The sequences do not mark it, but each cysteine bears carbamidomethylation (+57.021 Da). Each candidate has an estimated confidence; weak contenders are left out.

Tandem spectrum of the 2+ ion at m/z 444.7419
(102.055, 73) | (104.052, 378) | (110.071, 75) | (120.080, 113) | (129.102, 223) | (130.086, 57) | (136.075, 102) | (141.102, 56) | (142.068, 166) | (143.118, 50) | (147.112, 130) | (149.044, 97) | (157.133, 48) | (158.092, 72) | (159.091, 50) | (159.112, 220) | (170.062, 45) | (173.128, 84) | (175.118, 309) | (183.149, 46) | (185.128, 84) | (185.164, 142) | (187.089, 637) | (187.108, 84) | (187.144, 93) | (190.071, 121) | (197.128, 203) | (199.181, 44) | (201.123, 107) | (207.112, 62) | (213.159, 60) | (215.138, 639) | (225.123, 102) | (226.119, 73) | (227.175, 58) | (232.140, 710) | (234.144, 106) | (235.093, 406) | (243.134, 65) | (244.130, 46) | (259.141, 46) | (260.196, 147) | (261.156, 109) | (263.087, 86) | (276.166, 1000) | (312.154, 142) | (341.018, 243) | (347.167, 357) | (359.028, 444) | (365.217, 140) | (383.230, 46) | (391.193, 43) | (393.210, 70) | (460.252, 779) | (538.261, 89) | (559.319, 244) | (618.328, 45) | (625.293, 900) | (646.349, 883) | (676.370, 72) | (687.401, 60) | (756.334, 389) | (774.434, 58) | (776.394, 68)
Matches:
1. ELSVIDGR [almost certain]
Mods: none
Chemical formula: C37H65N11O14
Precursor error: -2.2 ppm
Intensity explained: 34%
Cleavages seen: 6 of 7
Precursor neutral mass: 887.469 Da
Order not fixed by the main ion series: E1-L2
Fragment matches: 175.118 y1 | 232.140 y2 | 347.167 y3 | 460.252 y4 | 559.319 y5 | 646.349 y6 | 243.134 b2 | 158.092 y1-NH3 | 225.123 b2-H2O | 312.154 b3-H2O | 102.055 a1 | 215.138 a2
Probable co-eluting peptide: MMSFDTR (2+, m/z 444.19): 263.087 b2 | 276.166 y2 | 391.193 y3 | 538.261 y4 | 625.293 y5 | 756.334 y6

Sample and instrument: Material from Homo sapiens was analysed. Conditions of this sample: material: retinal pigment epithelium, organelle-enriched fraction; clinical group: no AMD (Minnesota Grading System stage 1). The enzyme used for digestion was trypsin. MS/MS acquired on Orbitrap Fusion Lumos.